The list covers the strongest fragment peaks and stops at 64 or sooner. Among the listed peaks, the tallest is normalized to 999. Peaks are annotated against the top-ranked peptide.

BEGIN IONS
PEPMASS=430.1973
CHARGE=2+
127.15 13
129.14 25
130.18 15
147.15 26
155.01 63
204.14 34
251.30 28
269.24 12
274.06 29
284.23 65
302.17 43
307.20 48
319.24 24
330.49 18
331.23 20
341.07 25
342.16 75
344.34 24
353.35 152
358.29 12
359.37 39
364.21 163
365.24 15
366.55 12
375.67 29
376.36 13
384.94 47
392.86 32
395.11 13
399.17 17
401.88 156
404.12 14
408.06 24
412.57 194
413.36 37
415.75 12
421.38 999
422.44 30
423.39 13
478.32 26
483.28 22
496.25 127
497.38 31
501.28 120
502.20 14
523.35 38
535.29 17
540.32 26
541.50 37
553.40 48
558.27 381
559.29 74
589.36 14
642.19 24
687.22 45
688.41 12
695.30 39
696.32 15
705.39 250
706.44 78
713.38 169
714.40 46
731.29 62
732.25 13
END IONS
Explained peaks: y1 +K = 147.15 | y2 +C[Carbamidomethyl] = 307.20 | y3 +G = 364.21 | y4 +H = 501.28 | y5 +G = 558.27 | y6 +F = 705.39 | y6^2 = 353.35 | y7^2 +P = 401.88 | b3 +GPF = 302.17 | b5 +GH = 496.25 | b6 +G = 553.40 | b7 +C[Carbamidomethyl] = 713.38 | y1-H2O = 129.14 | y4-H2O = 483.28 | y5-H2O = 540.32 | b3-H2O = 284.23 | b5-H2O = 478.32 | b7-H2O = 695.30 | precursor-H2O^2 = 421.38 | y3 iso1 = 365.24 | b5 iso1 = 497.38 | y4 iso1 = 502.20 | y5 iso1 = 559.29 | b7-H2O iso1 = 696.32 | y6 iso1 = 706.44 | b7 iso1 = 714.40
Match: GPFGHGC[Carbamidomethyl]K, 0.99
PTMs: carbamidomethylation on C7 | Theoretical neutral mass: 858.3807 Da | Explained intensity: 73% | Bond coverage: 7 of 7 | Residues whose order the peaks leave open: none

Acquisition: Origin (species): Oryza sativa. Recorded for this sample: material: undifferentiated cultured cells; extract: tryptic digest. The digest was prepared with trypsin. Measured on LTQ Orbitrap. Fragment masses are of low resolution, good to about 0.5 m/z.